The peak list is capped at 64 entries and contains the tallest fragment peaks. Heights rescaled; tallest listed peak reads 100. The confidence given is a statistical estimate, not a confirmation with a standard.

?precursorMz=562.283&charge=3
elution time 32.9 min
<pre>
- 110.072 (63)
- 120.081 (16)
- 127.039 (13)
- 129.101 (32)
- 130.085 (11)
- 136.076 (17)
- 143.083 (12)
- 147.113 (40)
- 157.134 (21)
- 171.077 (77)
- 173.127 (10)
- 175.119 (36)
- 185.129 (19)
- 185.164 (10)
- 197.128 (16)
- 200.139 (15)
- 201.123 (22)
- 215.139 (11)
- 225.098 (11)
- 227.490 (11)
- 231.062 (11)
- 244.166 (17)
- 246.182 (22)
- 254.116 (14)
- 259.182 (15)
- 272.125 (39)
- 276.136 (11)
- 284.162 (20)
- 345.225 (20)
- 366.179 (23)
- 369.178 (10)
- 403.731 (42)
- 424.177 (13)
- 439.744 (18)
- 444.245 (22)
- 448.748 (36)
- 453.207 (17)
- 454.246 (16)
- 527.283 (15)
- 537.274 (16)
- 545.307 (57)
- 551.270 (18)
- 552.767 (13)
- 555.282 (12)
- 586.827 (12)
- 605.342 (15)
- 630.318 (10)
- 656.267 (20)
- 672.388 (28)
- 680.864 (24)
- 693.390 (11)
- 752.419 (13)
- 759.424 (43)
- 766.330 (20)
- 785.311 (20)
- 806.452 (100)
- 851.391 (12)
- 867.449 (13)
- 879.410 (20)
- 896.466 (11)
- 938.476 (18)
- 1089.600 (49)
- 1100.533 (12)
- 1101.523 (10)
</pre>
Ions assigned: no ion series assigned
Top candidate: no reliable match

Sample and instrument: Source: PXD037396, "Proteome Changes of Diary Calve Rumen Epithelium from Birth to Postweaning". The sample derives from Bos taurus. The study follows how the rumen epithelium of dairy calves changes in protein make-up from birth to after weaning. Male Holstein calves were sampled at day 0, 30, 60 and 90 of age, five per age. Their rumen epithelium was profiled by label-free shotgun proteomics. The sample: strain: Holstein; material: rumen epithelium. Cleaved with trypsin. Spectra from Q Exactive HF, fragmentation method HCD.